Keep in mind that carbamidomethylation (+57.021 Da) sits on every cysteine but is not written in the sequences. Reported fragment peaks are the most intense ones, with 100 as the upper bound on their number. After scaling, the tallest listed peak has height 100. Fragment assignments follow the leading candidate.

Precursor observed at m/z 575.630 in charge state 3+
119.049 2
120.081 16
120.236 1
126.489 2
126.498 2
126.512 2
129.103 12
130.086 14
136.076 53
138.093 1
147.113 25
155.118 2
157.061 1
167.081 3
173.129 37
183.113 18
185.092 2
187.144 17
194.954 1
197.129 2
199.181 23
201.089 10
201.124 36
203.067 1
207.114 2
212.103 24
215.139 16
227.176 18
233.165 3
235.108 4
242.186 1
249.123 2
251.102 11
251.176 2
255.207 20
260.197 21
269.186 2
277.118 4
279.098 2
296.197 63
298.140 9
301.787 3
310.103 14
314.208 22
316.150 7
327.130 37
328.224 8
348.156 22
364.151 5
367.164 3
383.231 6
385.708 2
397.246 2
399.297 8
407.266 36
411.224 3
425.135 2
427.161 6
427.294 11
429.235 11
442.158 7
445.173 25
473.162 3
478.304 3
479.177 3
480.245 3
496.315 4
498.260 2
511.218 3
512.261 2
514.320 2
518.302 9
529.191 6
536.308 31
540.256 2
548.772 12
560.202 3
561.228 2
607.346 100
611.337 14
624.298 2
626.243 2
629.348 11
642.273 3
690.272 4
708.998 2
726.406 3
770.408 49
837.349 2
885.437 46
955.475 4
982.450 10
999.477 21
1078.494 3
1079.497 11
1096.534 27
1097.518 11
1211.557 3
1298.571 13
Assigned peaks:
ion	m/z
y1 +K	147.113
y2 +L	260.197
y3 +F	407.266
y4 +E	536.308
y5 +A	607.346
y6 +Y	770.408
y6++	385.708
y7 +D	885.437
y8 +N	999.477
y9 +P	1096.534
y9++	548.772
y10 +D	1211.557
b2 +VT	201.124
b3 +I	314.208
b4 +L	427.294
b5 +S	514.320
b6 +D	629.348
b7 +P	726.406
b9 +ND	955.475
y1-H2O	129.103
y1-NH3	130.086
y2-H2O	242.186
y4-H2O	518.302
y8-NH3	982.450
y9-NH3	1079.497
y9-NH3++	540.256
b2-H2O	183.113
b3-H2O	296.197
b5-H2O	496.315
b6-H2O	611.337
a2	173.129
a4	399.297
TI-CO internal	187.144
TI-H2O internal	197.129
IL-CO internal	199.181
AE internal	201.089
SD internal	203.067
YA-CO internal	207.114
PN internal	212.103
TI internal	215.139
IL internal	227.176
YA internal	235.108
EF-CO internal	249.123
DY-CO internal	251.102
EF internal	277.118
DY internal	279.098
LSD-H2O internal	298.140
LSD internal	316.150
DPN internal	327.130
TIL internal	328.224
AEF internal	348.156
YAE internal	364.151
ILSD internal	429.235
DPND internal	442.158
DYAE internal	479.177
YAEF internal	511.218
PNDYA internal	561.228
PNDYAE internal	690.272
imm. F	120.081
imm. Y	136.076
Call: VTILSDPNDYAEFLK
Confidence: high
Elemental formula: C79H121N17O26 | Explained intensity: 85% | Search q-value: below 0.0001 | Source protein: MGS-like domain-containing protein (SMACR_05730, A0A8S8ZBR0) | Protein's organism: Sordaria macrospora

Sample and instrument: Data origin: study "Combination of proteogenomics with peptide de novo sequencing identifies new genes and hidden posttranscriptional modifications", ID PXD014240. Origin (species): Sordaria macrospora. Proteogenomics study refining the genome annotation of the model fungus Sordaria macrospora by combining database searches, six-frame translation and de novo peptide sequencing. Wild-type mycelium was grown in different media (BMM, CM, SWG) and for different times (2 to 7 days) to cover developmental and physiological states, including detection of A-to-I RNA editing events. The sample was digested using trypsin.